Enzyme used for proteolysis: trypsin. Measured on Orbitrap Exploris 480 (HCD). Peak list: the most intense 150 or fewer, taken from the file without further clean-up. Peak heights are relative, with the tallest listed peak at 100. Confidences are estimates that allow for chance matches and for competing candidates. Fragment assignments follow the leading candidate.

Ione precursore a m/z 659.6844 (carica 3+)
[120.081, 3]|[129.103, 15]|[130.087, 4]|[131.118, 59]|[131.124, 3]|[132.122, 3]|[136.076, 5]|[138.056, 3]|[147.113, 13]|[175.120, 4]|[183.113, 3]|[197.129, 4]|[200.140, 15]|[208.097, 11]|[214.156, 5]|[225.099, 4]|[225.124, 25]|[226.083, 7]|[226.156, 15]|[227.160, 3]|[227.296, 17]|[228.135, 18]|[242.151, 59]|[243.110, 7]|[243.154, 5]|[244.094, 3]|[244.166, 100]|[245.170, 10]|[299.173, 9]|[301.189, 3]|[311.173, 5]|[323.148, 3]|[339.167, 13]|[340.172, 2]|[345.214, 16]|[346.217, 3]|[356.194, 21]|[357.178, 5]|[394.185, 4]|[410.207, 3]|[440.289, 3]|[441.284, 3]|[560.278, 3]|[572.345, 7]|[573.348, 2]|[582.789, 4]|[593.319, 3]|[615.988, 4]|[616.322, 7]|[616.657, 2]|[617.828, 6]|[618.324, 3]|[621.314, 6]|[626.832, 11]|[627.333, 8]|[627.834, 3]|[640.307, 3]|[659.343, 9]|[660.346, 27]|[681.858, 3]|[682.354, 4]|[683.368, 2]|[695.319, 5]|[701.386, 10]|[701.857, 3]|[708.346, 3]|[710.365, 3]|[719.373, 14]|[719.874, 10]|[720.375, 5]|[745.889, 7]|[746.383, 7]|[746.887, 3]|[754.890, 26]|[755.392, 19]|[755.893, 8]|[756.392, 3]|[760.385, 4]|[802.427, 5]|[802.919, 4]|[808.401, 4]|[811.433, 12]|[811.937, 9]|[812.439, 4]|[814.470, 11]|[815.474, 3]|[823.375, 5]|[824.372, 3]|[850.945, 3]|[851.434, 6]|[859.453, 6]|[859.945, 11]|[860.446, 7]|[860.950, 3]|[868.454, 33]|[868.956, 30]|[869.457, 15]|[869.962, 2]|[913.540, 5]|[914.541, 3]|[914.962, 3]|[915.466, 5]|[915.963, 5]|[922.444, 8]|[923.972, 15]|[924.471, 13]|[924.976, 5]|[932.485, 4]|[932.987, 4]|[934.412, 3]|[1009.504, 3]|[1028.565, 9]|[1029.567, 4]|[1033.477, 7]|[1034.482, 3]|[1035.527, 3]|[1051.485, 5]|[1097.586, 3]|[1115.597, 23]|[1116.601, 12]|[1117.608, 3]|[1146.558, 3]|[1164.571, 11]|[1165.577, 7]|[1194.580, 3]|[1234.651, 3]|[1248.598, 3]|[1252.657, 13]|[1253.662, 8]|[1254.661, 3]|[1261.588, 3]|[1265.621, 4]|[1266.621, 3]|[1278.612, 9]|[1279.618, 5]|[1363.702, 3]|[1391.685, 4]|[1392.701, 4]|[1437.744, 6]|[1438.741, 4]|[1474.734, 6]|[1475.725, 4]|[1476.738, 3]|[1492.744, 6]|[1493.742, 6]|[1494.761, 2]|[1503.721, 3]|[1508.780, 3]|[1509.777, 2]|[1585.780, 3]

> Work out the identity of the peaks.
y1 +K at 147.113 | y2 +P at 244.166 | y3 +T at 345.214 | y5 +NL at 572.345 | y6 +E at 701.386 | y7 +L at 814.470 | y8 +V at 913.540 | y9 +D at 1028.565 | y10 +S at 1115.597 | y11 +H at 1252.657 | y11 2+ at 626.832 | y13 +GQ at 1437.744 | y13 2+ at 719.373 | y14 +A at 1508.780 | y14 2+ at 754.890 | y15 2+ +L at 811.433 | y16 2+ +N at 868.454 | y17 2+ +Q at 932.485 | b2 +LQ at 242.151 | b3 +N at 356.194 | b14 2+ at 760.385 | y1-H2O at 129.103 | y1-NH3 at 130.087 | y2-H2O at 226.156 | y4-H2O at 440.289 | y6-H2O at 683.368 | y10-H2O at 1097.586 | y11-H2O at 1234.651 | y11-H2O 2+ at 617.828 | y12-NH3 at 1363.702 | y12-H2O 2+ at 681.858 | y12-NH3 2+ at 682.354 | y13-H2O 2+ at 710.365 | y14-H2O 2+ at 745.889 | y14-NH3 2+ at 746.383 | y15-H2O 2+ at 802.427 | y15-NH3 2+ at 802.919 | y16-H2O 2+ at 859.453 | y16-NH3 2+ at 859.945 | y17-NH3 2+ at 923.972 | b2-NH3 at 225.124 | b3-NH3 at 339.167 | b11-NH3 at 1146.558 | a2 at 214.156 | int(NL-CO) at 200.140 | int(HS) at 225.099 | int(EN-H2O) at 226.083 | int(NL) at 228.135 | int(QN) at 243.110 | int(EN) at 244.094 | int(NLA) at 299.173 | int(GQH) at 323.148 | int(LEN) at 357.178 | int(AGQH) at 394.185 | y2-H2O isotope at 227.160 | b2 isotope at 243.154 | y2 isotope at 245.170 | b3-NH3 isotope at 340.172 | y3 isotope at 346.217 | y5 isotope at 573.348 | y11-H2O 2+ isotope at 618.324 | y11 2+ isotope at 627.333 | y11 2+ 2nd isotope at 627.834 | y13 2+ isotope at 719.874 | y13 2+ 2nd isotope at 720.375 | y14-NH3 2+ isotope at 746.887 | y14 2+ isotope at 755.392 | y14 2+ 2nd isotope at 755.893 | y14 2+ 3rd isotope at 756.392 | y15 2+ isotope at 811.937 | y15 2+ 2nd isotope at 812.439 | y7 isotope at 815.474 | y16-NH3 2+ isotope at 860.446 | y16-NH3 2+ 2nd isotope at 860.950 | y16 2+ isotope at 868.956 | y16 2+ 2nd isotope at 869.457 | y16 2+ 3rd isotope at 869.962 | y8 isotope at 914.541 | y17-NH3 2+ isotope at 924.471 | y17-NH3 2+ 2nd isotope at 924.976 | y17 2+ isotope at 932.987 | y9 isotope at 1029.567 | y10 isotope at 1116.601 | y10 2nd isotope at 1117.608 | y11 isotope at 1253.662 | y11 2nd isotope at 1254.661 | y13 isotope at 1438.741 | y14 isotope at 1509.777

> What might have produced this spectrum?
LQNLAGQHSDVLENLTPK 99%

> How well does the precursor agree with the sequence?
Calc. m/z 659.6848, error -0.7 ppm.

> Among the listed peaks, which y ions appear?
y1, y2, y3, y5, y6, y7, y8, y9, y10, y11, y13, y14, y15, y16 and y17.

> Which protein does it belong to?
Nucleosome assembly protein 1;3 (NAP1;3, Q94K07), residues 33 to 50 (not unique: other genes encoding it, 2).

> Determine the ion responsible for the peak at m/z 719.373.
At m/z 719.373: y13 2+, corresponding to the last 13 residues (GQHSDVLENLTPK), charge 2+.